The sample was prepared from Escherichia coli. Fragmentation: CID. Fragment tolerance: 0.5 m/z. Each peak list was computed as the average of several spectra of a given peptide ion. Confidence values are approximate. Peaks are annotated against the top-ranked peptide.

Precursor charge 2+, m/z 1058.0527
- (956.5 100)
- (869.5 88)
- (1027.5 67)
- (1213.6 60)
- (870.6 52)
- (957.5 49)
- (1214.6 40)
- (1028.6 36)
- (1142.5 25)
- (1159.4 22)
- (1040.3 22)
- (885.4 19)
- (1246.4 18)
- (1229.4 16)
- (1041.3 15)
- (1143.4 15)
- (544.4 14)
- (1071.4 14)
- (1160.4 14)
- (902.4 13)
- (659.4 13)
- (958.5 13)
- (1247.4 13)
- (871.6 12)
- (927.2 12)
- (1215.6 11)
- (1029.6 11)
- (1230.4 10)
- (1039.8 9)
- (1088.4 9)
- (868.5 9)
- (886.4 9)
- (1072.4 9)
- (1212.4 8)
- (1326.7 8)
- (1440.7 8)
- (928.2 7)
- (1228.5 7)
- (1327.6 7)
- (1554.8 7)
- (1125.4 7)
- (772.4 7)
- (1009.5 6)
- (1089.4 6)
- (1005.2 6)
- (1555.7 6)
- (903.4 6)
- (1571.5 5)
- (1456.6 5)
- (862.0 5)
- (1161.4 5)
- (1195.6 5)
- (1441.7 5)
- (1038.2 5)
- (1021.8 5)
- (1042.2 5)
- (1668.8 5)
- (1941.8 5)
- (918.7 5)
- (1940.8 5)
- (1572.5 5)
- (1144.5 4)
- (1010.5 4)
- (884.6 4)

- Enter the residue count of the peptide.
  18 residues long.

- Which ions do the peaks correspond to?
  544.4 [y4] | 659.4 [y5] | 869.5 [y7] | 956.5 [y8] | 1027.5 [y9] | 1213.6 [y10] | 1326.7 [y11] | 1440.7 [y12] | 1668.8 [y14] | 927.2 [y16²⁺] | 902.4 [b8] | 1088.4 [b9] | 1456.6 [b13] | 1009.5 [y9-H2O] | 1195.6 [y10-H2O] | 885.4 [b8-NH3] | 1071.4 [b9-NH3] | 1142.5 [b10-NH3] | 1228.5 [b11-H2O] | 870.6 [y7 isotope] | 886.4 [b8-NH3 isotope] | 903.4 [b8 isotope] | 957.5 [y8 isotope] | 1028.6 [y9 isotope] | 1072.4 [b9-NH3 isotope] | 1089.4 [b9 isotope] | 1143.4 [b10-NH3 isotope] | 1214.6 [y10 isotope] | 1327.6 [y11 isotope] | 1441.7 [y12 isotope]

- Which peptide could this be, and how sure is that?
  1. YVIANNNLWASPLDQQLR (very strong)

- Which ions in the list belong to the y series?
  y4, y5, y7, y8, y9, y10, y11, y12, y14 and y16.

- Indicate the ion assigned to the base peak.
  The signal at m/z 956.5 corresponds to y8, namely the last 8 residues (SPLDQQLR), charge 1+.

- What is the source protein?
  Intermembrane transport lipoprotein PqiC (pqiC, P0AB10), residues 71 to 88.